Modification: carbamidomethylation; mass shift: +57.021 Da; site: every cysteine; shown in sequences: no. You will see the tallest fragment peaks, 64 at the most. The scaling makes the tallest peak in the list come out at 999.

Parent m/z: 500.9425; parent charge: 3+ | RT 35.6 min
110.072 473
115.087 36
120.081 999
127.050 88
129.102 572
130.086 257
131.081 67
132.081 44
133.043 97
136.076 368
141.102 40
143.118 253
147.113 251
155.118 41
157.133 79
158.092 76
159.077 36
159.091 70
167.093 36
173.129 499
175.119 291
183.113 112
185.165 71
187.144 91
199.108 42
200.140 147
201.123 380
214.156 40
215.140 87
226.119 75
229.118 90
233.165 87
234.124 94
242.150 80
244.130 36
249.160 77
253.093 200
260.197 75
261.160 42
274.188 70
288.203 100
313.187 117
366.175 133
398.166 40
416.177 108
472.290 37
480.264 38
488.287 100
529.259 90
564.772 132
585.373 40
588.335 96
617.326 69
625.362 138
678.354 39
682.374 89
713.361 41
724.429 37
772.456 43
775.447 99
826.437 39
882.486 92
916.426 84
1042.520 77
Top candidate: GDKDIFTVHDILK
Confidence in the match: 99%
PTMs: none
Chemical formula: C68H109N17O21
Theoretical neutral mass: 1499.7984 Da
Share of listed intensity explained: 42%
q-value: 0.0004
Measured neutral mass: 1499.806 Da
Order not shown by the fragments: G1-D4, F6-T7, H9-D10
Marked peaks: 147.113 [y1+], 260.197 [y2+], 187.144 [y3++], 625.362 [y5+], 313.187 [y5++], 724.429 [y6+], 416.177 [b4+], 529.259 [b5+], 564.772 [b10++], 129.102 [y1-H2O+], 130.086 [y1-NH3+], 398.166 [b4-H2O+], 366.175 [internal HDI], 110.072 [H immonium], 120.081 [F immonium]

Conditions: Protease: trypsin. The fragmentation method was HCD, and the measurements were made on Q Exactive HF.